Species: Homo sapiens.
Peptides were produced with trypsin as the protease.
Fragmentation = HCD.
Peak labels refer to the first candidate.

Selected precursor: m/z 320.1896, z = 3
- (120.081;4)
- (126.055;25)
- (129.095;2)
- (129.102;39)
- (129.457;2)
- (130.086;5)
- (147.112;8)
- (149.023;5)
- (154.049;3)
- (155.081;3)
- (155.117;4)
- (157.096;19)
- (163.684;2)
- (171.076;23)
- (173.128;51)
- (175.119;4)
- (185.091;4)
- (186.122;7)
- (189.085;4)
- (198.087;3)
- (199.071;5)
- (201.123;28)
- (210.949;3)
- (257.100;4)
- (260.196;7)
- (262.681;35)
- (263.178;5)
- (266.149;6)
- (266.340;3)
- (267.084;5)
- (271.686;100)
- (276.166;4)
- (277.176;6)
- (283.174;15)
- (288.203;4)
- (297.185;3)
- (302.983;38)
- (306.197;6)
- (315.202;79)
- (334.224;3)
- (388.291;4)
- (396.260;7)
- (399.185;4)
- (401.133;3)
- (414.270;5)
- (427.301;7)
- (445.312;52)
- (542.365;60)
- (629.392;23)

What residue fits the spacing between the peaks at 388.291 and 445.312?
That is a gap of 57.021, so it matches glycine (G) (residue mass 57.021).

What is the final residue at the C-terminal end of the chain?
Lysine, written K.

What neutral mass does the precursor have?
Evaluating 3 × (m/z − 1.00728) gives 957.547 Da.

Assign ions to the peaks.
147.112 y1 +K, 260.196 y2 +L, 388.291 y3 +K, 445.312 y4 +G, 542.365 y5 +P, 271.686 y5 2+, 629.392 y6 +S, 315.202 y6 2+, 277.176 y8 3+ +SL, 129.102 y1-H2O, 130.086 y1-NH3, 427.301 y4-H2O, 306.197 y6-H2O 2+, 199.071 b2-H2O, 399.185 b4-H2O, 189.085 a2, 155.081 int PG, 157.096 int SP-CO, 173.128 int SL-CO, 185.091 int SP, 186.122 int GK, 201.123 int SL, 283.174 int PGK, 396.260 int PGKL

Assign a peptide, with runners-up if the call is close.
ESLSPGKLK - confident